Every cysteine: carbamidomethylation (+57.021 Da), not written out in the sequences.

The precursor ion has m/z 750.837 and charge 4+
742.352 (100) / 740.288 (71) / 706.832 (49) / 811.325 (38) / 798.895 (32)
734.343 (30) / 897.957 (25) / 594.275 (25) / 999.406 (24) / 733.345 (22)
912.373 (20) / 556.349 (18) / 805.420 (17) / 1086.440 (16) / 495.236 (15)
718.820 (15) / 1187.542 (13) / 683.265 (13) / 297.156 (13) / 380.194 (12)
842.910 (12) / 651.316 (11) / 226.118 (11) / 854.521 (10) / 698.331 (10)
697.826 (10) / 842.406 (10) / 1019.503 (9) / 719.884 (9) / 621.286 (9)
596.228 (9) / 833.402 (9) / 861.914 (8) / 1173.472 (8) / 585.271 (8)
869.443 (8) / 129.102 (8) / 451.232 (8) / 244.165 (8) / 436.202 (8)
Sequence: ELHAGSPSAHEAPQALSGSSSSTAGSCSSDK
Assignment confidence: 0.99
Elemental formula: C119H190N38O51S
Share of listed intensity explained: 77%
Bond coverage: 16 of 30
Precursor neutral mass: 2999.319 Da
Stretches of unproven order: E1-H3, G5-A12, P13-Q14, G18-S19, S28-K31
Ion assignments: y4 at 436.202, y5 at 596.228, y6 at 683.265, y7 at 740.288, y8 at 811.325, y9 at 912.373, y10 at 999.406, y11 at 1086.440, y12 at 1173.472, b3 at 380.194, b4 at 451.232, b4++ at 226.118, b12 at 1187.542, b12++ at 594.275, b14++ at 706.832, b15++ at 742.352, b15+++ at 495.236, b16++ at 798.895, b17++ at 842.406, y1-H2O at 129.102, b12-H2O++ at 585.271, b14-H2O++ at 697.826, b15-H2O++ at 733.345, b17-H2O++ at 833.402, b18-H2O++ at 861.914, internal APQ at 297.156, b14-H2O++ isotope at 698.331, b17++ isotope at 842.910

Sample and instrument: Conditions of this sample: run type: standard. Ions fragmented via HCD. Source: synthetic peptides.